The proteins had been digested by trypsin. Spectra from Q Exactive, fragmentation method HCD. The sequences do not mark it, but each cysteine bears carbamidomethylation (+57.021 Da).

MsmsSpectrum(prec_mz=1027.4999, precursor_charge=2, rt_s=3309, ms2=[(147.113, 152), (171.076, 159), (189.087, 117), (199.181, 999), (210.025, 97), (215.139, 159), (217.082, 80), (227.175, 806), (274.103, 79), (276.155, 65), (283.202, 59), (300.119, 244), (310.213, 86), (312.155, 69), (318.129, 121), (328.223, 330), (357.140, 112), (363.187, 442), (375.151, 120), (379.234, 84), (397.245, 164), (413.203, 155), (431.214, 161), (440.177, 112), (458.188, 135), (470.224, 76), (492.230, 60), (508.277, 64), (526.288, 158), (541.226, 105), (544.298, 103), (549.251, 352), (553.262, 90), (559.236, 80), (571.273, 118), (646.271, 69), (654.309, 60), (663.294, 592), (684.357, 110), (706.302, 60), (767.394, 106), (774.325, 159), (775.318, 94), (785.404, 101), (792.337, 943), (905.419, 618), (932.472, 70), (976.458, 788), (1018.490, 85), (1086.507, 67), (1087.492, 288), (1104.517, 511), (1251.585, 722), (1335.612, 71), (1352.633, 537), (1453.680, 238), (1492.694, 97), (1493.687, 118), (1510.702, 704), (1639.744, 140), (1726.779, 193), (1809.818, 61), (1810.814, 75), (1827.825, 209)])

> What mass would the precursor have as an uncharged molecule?
The expression (m/z − 1.00728) × 2 evaluates to 2052.985 Da.

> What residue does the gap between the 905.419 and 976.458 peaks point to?
Peak-to-peak difference 71.039; matches alanine (A), residue mass 71.037.

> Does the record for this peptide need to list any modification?
No.

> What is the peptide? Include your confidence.
IITSEGTTFQAIENGESEK, 0.99

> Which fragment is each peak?
a2 (199.181); y7 (792.337); b2 (227.175); y9 (976.458); y11 (1251.585); y14 (1510.702); y8 (905.419); y6 (663.294); y12 (1352.633); y10 (1104.517); y3 (363.187); y5 (549.251); b3 (328.223); y10-NH3 (1087.492); internal TSE-H2O (300.119); y13 (1453.680); y17 (1827.825); y16 (1726.779); b4-H2O (397.245); internal ITSE (431.214); internal IT (215.139); y7-H2O (774.325); internal TS-H2O (171.076); b5-H2O (526.288); y1 (147.113); y15 (1639.744); internal TSE (318.129); internal TSEG (375.151); y14-NH3 (1493.687); internal TS (189.087); b7-H2O (684.357); b5 (544.298); b8-H2O (785.404); y14-H2O (1492.694); y7-NH3 (775.318); b3-H2O (310.213); p-H2O²⁺ (1018.490); internal SE (217.082); internal SEG (274.103); y17-H2O 13C (1810.814); y12-NH3 (1335.612); b9-H2O (932.472); y6-NH3 (646.271); y10-H2O (1086.507); y2 (276.155); y17-H2O (1809.818); y4 (492.230)

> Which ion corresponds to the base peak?
The ion observed at m/z 199.181 is a2. It represents the first 2 residues (II), charge 1+, minus CO.

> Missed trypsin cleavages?
Missed cleavages: none.

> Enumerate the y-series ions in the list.
y1, y2, y3, y4, y5, y6, y7, y8, y9, y10, y11, y12, y13, y14, y15, y16 and y17.

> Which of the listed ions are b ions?
b2, b3 and b5.